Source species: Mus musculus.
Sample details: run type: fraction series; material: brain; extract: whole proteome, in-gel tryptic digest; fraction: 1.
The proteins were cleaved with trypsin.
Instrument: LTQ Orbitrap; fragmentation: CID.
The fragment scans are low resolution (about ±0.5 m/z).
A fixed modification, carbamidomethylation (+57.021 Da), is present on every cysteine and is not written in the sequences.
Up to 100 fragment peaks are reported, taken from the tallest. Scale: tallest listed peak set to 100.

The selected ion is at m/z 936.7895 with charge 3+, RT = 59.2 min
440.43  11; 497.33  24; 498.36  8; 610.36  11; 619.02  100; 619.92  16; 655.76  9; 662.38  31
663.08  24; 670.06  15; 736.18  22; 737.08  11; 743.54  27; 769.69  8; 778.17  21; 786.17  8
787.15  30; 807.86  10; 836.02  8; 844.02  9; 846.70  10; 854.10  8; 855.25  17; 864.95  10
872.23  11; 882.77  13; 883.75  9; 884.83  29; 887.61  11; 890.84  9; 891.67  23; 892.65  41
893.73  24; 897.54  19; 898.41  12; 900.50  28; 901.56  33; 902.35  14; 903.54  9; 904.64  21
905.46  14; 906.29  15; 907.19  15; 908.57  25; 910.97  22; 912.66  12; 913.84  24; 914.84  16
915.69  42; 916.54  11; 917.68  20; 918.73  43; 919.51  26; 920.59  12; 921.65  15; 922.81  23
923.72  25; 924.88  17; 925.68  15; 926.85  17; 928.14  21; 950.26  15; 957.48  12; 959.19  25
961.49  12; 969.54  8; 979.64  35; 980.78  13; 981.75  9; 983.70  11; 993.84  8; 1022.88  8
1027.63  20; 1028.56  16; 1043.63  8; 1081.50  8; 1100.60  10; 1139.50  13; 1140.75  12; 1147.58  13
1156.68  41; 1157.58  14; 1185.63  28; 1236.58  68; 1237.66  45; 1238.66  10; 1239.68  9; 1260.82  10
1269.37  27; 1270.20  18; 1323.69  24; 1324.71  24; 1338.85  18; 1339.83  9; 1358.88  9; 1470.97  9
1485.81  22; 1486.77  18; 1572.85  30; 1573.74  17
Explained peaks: 619.02 (y12^2+) | 1236.58 (y12) | 1237.66 (y12 isotope) | 915.69 (b16^2+) | 1156.68 (b21^2+) | 892.65 (y9) | 979.64 (y10) | 662.38 (y13^2+) | 787.15 (b14^2+) | 1572.85 (b14) | 743.54 (b13^2+) | 1269.37 (b24^2+) | 959.19 (b17^2+) | 497.33 (y5) | 893.73 (y9 isotope) | 1324.71 (y13 isotope) | 1323.69 (y13) | 891.67 (y17^2+) | 1485.81 (b13) | 736.18 (y14^2+) | 1486.77 (b13 isotope) | 1573.74 (b14 isotope) | 670.06 (b12^2+) | 1139.50 (y11) | 980.78 (y10 isotope) | 610.36 (y6) | 440.43 (y4) | 498.36 (y5 isotope)
Possible peptides:
* VFEQHLGSEPDVFSPCSPGQLGPAPR | confident
Molecular formula: C124H186N34O39S
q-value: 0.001
Organism: Mus musculus
Precursor neutral mass: 2807.347 Da
Residues whose order the peaks leave open: V1-E9, P10-V12, P18-Q20, P23-A24, P25-R26